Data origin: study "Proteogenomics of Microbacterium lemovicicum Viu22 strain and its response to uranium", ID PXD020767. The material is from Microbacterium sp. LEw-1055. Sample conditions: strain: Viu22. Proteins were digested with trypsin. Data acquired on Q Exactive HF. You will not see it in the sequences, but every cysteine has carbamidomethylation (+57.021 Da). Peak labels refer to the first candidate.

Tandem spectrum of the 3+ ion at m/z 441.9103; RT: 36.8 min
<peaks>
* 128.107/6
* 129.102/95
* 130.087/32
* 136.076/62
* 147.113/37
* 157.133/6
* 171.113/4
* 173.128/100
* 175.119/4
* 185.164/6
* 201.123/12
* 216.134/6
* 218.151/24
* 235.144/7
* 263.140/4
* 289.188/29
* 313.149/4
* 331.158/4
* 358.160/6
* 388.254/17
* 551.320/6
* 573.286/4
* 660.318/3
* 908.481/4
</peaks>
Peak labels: 147.11 [y1 +K] | 218.15 [y2 +A] | 289.19 [y3 +A] | 388.25 [y4 +V] | 551.32 [y5 +Y] | 908.48 [y8 +DEL] | 201.12 [b2 +SL] | 660.32 [b6] | 129.10 [y1-H2O] | 130.09 [y1-NH3] | 173.13 [a2] | 171.11 [int(VA)] | 216.13 [int(SK)] | 235.14 [int(YV-CO)] | 263.14 [int(YV)] | 358.16 [int(DEL)] | 136.08 [imm(Y)]
Interpretation: SLSKDELYVAAK (0.99)
Observed mass: 1322.709 Da
Order not fixed by the main ion series: S1-L2, S3-K4, D5-E6